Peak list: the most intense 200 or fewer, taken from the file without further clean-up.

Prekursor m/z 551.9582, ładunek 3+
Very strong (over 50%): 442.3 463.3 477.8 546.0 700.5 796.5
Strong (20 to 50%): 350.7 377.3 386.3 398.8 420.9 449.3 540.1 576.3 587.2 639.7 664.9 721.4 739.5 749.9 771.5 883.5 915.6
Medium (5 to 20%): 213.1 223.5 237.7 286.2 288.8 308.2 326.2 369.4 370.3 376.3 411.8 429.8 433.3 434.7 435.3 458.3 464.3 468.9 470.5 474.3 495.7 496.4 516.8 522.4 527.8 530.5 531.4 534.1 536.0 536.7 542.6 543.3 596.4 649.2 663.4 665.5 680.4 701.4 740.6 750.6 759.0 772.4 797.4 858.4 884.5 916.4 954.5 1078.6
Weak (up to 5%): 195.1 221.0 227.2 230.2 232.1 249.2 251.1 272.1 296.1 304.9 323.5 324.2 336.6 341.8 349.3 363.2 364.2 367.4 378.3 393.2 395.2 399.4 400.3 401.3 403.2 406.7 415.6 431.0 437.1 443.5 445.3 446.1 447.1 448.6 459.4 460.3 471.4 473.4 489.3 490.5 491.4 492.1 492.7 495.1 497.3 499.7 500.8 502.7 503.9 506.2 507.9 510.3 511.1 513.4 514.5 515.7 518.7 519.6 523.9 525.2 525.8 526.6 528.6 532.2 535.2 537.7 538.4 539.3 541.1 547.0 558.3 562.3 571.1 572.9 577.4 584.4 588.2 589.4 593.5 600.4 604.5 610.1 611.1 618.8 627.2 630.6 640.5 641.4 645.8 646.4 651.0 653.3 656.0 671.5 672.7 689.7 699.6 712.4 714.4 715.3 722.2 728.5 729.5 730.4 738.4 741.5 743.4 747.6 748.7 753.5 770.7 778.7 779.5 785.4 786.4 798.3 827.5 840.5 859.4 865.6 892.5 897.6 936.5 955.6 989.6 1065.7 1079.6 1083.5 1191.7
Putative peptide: [TMT6plex]-FPPEASGYLHIGH 99%
Mods: a TMT 6/10/11-plex tag on the N-terminus
Monoisotopic mass: 1652.8514 Da
Precursor error: +0.8 ppm
Precursor neutral mass: 1652.853 Da
Specificity: one end was not made by the enzyme
Marked peaks:
| m/z | ion |
|---|---|
| 213.1 | y2 |
| 237.7 | b2^2 |
| 286.2 | b3^2 |
| 326.2 | y3 |
| 349.3 | a1 |
| 350.7 | b4^2 |
| 370.3 | y6^2 |
| 377.3 | b1 |
| 378.3 | b1 isotope |
| 398.8 | y7^2 |
| 420.9 | b6-H2O^2 or y12-H2O^3 |
| 429.8 | b6^2 |
| 442.3 | y8^2 |
| 449.3 | b7-H2O^2 |
| 458.3 | b7^2 |
| 463.3 | y4 |
| 464.3 | y4 isotope |
| 468.9 | y9-H2O^2 |
| 474.3 | b2 |
| 477.8 | y9^2 |
| 540.1 | b8^2 |
| 542.6 | y10^2 |
| 546.0 | precursor-H2O^3 |
| 576.3 | y5 |
| 577.4 | y5 isotope |
| 639.7 | y12^2 |
| 664.9 | b10^2 |
| 700.5 | b4 |
| 701.4 | b4 isotope |
| 721.4 | b11^2 |
| 739.5 | y6 |
| 740.6 | y6 isotope |
| 749.9 | b12^2 |
| 771.5 | b5 |
| 772.4 | b5 isotope |
| 796.5 | y7 |
| 797.4 | y7 isotope |
| 858.4 | b6 |
| 859.4 | b6 isotope |
| 883.5 | y8 |
| 884.5 | y8 isotope |
| 915.6 | b7 |
| 916.4 | b7 isotope |
| 954.5 | y9 |
| 955.6 | y9 isotope |
| 1078.6 | b8 |
| 1079.6 | b8 isotope |
| 1083.5 | y10 |
| 1191.7 | b9 |

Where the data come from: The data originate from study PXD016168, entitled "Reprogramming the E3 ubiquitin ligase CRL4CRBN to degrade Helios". This one is from Homo sapiens. Recorded for this sample: run type: fraction series; strain: Jurkat; material: cells; health: T-cell acute lymphoblastic leukemia cell line; time: 4 hours; tmt channels: vehicle (DMSO) x3, ALV1 1 µM, ALV2 1 µM; fraction: 19. enzyme=trypsin. The measurements used Orbitrap Fusion Lumos as the mass spectrometer and CID for fragmentation. The fragment scans are low resolution (about ±0.5 m/z).